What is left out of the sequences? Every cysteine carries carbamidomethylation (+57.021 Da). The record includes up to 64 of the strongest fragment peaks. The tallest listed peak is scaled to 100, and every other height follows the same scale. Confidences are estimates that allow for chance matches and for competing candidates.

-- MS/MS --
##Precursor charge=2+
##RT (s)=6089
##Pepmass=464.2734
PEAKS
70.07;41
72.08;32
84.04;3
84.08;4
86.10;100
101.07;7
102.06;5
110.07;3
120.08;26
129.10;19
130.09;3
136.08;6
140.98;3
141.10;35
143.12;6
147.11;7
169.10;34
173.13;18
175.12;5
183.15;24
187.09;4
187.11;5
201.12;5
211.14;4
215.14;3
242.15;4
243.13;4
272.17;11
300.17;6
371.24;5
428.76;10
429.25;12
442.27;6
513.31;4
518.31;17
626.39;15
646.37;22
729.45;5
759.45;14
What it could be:
1. APIQFPVR - confident
Chemical formula: C44H70N12O10
Share of listed intensity explained: 71%
Precursor neutral mass: 926.532 Da
Residues the ladder does not order: P6-V7
Ions assigned: 70.07 is imm(P) | 72.08 is imm(V) | 84.04 is imm(Q-17) | 86.10 is imm(L/I) | 101.07 is imm(Q) | 120.08 is imm(F) | 141.10 is a2 | 169.10 is b2 | 175.12 is y1 | 183.15 is internal-PI-28 | 211.14 is internal-PI | 242.15 is internal-IQ | 371.24 is y3 | 428.76 is y7^2 | 518.31 is y4 | 646.37 is y5 | 759.45 is y6

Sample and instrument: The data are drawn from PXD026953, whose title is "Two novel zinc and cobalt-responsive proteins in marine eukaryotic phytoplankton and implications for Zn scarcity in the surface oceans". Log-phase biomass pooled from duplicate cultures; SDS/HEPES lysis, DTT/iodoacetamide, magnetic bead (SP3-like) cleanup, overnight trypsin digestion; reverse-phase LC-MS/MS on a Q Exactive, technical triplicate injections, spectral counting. Conditions of this sample: organism: Thalassiosira pseudonana; strain: CCMP1335; material: whole cells; treatment: zinc added (no cobalt); time: log phase; medium: EDTA-buffered trace metal seawater medium. Proteolysis was carried out with trypsin. The measurements were made on Q Exactive.